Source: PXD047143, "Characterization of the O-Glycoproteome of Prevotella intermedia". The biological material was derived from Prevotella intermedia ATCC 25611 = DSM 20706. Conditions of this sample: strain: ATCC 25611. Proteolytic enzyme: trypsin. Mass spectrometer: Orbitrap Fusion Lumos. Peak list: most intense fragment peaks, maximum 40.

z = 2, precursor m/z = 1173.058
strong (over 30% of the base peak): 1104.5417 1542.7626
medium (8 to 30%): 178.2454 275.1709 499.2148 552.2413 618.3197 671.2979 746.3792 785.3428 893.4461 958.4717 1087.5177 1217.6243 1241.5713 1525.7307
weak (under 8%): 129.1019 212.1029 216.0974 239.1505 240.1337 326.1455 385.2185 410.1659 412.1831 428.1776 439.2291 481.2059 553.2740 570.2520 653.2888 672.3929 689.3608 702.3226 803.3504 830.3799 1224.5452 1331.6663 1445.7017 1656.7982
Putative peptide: AATEGSATNPNNLPNFGASQQKQ (0.99)
PTMs: none | Calculated mass: 2344.1044 Da | Intensity explained: 82% | Cleavages seen: 12 of 22 | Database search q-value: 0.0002 | Neutral mass: 2344.101 Da
Fragment annotation: {"275.1709": "y2", "618.3197": "y5", "689.3608": "y6", "746.3792": "y7", "893.4461": "y8", "1104.5417": "y10", "1217.6243": "y11", "1331.6663": "y12", "1445.7017": "y13", "1542.7626": "y14", "1656.7982": "y15", "958.4717": "y18 2+", "803.3504": "b9", "1241.5713": "b13", "385.2185": "y3-H2O", "1087.5177": "y10-NH3", "1525.7307": "y14-NH3", "412.1831": "b5-H2O", "499.2148": "b6-H2O", "570.2520": "b7-H2O", "671.2979": "b8-H2O", "785.3428": "b9-H2O", "1224.5452": "b13-NH3", "212.1029": "int. NP", "216.0974": "int. TN", "326.1455": "int. NPN", "439.2291": "int. PNNL"}